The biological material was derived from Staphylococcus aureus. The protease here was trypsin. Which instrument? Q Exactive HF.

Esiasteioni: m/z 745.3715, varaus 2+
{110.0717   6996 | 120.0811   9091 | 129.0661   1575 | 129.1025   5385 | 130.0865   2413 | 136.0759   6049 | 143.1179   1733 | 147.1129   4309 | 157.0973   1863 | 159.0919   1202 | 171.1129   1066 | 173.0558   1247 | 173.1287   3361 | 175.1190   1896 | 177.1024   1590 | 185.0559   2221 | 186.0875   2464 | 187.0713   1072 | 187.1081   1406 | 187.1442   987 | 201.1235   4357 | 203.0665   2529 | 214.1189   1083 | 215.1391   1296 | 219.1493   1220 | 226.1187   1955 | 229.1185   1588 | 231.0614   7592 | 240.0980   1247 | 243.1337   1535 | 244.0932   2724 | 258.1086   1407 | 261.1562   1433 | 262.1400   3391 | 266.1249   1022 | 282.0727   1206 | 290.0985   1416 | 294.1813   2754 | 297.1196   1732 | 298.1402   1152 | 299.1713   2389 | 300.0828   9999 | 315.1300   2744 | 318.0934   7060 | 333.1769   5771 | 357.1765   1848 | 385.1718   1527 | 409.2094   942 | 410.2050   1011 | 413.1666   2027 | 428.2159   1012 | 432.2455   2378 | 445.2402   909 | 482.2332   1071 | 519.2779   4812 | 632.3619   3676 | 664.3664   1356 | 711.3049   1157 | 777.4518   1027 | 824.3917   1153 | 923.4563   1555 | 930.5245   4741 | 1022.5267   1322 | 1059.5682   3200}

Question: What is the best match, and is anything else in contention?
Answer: DDSLEGQILSVADK
P(correct): 0.99

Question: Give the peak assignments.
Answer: 129.1025 (y1-H2O), 130.0865 (y1-NH3), 147.1129 (y1), 203.0665 (a2), 231.0614 (b2), 262.1400 (y2), 290.0985 (a3), 297.1196 (int(EGQ-H2O)), 299.1713 (int(GQI)), 300.0828 (b3-H2O), 315.1300 (int(EGQ)), 318.0934 (b3), 333.1769 (y3), 413.1666 (b4-H2O), 428.2159 (int(LEGQ)), 432.2455 (y4), 519.2779 (y5), 632.3619 (y6), 930.5245 (y9), 1059.5682 (y10)

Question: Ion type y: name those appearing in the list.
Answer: y1, y2, y3, y4, y5, y6, y9 and y10.

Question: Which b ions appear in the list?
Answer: b2 and b3.

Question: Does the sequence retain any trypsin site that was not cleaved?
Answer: Missed sites: 0.

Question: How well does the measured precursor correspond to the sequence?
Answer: A theoretical m/z of 745.3727 puts the error at -1.6 ppm.